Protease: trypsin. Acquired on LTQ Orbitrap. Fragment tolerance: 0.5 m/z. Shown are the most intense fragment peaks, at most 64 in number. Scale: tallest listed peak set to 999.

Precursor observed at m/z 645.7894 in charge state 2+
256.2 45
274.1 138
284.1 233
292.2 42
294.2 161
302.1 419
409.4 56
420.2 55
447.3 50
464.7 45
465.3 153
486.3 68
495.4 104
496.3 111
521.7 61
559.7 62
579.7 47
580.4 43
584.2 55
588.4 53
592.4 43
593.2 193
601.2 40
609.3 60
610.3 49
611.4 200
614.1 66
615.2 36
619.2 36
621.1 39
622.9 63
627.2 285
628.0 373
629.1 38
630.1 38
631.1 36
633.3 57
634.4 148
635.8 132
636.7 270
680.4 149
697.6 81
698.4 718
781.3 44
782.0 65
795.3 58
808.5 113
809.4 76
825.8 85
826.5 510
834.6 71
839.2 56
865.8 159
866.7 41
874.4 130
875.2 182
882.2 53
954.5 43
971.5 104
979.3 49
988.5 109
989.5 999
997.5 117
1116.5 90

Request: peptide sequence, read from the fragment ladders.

Given a precursor m/z of 645.7894 and a charge of 2+, the neutral mass equals 1289.564 Da.

y ions in order from the C-terminus, measured from water plus a proton (19.018):
y2 294.2: +275.2 = a gap consistent with C(+57.02) + D, or F + K/Q, or K/Q + M(+15.99)
y3 409.4: +115.2 = D
y4 496.3: +86.9 = S
y5 611.4: +115.1 = D
y6 698.4: +87.0 = S
y7 826.5: +128.1 = K/Q
y8 989.5: +163.0 = Y
Whole peptide (MH+) minus the last y ion: 301.1 = a gap consistent with D + W

b series | from N-terminus | start H+ (1.007):
b2 302.1: +301.1 = a gap consistent with D + W
b3 465.3: +163.2 = Y
b4 593.2: +127.9 = K/Q
b5 680.4: +87.2 = S
b6 795.3: +114.9 = D
b8 997.5: +202.2 = a gap consistent with A + M, or D + S, or T + T
MH+ minus water minus the last b ion: 275.1 = a gap consistent with C(+57.02) + D, or F + K/Q, or K/Q + M(+15.99)

Sequence with mass gaps: [gap 301.1]Y(K/Q)SDSD[gap 275.2].

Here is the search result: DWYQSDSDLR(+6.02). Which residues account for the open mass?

DW weighs 301.106, for the gap of 301.1.
LR(+6.02) weighs 275.205, for the gap of 275.2.
The peptide's calculated mass is 1289.562 Da.

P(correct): 99%
Annotated peaks: a2 at 274.1 | b2-H2O at 284.1 | y2 at 294.2 | b2 at 302.1 | y3 at 409.4 | b3-H2O at 447.3 | b3 at 465.3 | y8++ at 495.4 | y4 at 496.3 | y9++ at 588.4 | b4 at 593.2 | y5 at 611.4 | precursor-H2O++ at 636.7 | b5 at 680.4 | y6 at 698.4 | b6 at 795.3 | y7-H2O at 808.5 | y7 at 826.5 | y8-H2O at 971.5 | b8-H2O at 979.3 | y8 at 989.5 | b8 at 997.5